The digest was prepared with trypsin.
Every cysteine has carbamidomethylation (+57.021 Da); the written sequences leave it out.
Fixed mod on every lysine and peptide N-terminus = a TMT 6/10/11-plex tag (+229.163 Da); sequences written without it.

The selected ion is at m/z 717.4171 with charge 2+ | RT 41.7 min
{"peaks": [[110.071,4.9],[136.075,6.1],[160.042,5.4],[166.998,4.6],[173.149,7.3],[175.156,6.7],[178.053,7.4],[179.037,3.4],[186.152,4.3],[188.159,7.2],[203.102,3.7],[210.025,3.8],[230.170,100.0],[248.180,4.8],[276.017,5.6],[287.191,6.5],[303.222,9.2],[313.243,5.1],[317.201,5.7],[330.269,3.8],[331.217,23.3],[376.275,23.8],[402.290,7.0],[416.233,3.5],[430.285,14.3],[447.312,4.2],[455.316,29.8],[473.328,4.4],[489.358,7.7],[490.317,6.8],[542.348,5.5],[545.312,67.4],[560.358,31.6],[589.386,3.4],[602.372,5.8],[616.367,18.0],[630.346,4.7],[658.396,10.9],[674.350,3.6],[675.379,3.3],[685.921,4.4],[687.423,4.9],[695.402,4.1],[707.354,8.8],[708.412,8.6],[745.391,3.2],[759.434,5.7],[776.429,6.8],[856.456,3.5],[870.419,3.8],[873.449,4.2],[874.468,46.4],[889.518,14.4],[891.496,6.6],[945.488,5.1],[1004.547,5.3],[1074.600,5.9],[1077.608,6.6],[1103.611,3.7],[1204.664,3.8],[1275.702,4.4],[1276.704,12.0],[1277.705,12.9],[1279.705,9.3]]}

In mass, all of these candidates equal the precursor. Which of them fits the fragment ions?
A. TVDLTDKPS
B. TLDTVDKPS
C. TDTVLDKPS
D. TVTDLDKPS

(A)
In terms of matched b and y ions, the counts are 13 for A, 8 for B, 8 for C and 10 for D.

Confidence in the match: confident, 99%
What each peak is:
y2	203.102
cleaved tag	230.170
a1	303.222
b1	331.217
a2	402.290
b2	430.285
KP internal	455.316
y3-H2O	542.348
b3	545.312
y3	560.358
b7(2+)	616.367
b4	658.396
y4	675.379
LTDK internal	687.423
prec-H2O(2+)	708.412
y5	776.429
b6-H2O	856.456
b6	874.468
y6	889.518
y7	1004.547
y8	1103.611